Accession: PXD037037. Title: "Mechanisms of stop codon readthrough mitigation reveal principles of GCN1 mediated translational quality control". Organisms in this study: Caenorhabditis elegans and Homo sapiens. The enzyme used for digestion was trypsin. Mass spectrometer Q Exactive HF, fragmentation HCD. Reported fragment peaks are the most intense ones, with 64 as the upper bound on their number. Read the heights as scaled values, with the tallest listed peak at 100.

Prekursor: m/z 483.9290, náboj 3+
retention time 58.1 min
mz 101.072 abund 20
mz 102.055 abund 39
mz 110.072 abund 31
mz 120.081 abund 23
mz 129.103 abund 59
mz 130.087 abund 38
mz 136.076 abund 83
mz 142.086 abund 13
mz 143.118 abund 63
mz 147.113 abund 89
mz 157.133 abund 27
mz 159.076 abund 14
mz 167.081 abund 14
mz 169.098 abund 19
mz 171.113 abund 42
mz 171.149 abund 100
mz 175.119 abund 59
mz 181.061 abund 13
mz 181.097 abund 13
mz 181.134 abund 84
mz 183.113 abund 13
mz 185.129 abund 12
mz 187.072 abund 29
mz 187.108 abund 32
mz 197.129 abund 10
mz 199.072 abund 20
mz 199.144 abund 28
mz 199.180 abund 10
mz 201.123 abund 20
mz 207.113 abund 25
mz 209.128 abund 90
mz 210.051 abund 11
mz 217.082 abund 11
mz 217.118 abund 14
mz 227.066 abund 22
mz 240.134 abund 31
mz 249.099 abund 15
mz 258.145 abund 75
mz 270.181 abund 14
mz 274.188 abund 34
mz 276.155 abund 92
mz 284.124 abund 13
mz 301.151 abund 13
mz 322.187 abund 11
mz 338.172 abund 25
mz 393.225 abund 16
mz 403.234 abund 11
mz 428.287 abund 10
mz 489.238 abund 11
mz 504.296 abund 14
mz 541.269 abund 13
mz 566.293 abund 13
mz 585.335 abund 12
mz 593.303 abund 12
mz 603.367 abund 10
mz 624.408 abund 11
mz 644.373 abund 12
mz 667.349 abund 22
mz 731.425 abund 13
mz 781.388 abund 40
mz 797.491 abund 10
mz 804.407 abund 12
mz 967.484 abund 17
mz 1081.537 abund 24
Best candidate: VVAVNK(cm)NTYEVR
Match probability: 75%
Other possibilities: other, probability 25%
Precursor neutral mass: 1448.765 Da
Peak assignments: 175.119 y1 +R; 274.188 y2 +V; 403.234 y3 +E; 566.293 y4 +Y; 667.349 y5 +T; 781.388 y6 +N; 967.484 y7 +K(cm); 1081.537 y8 +N; 541.269 y8²⁺; 199.144 b2 +VV; 270.181 b3 +A; 181.134 b2-H2O; 171.149 a2; 102.055 imm E; 136.076 imm Y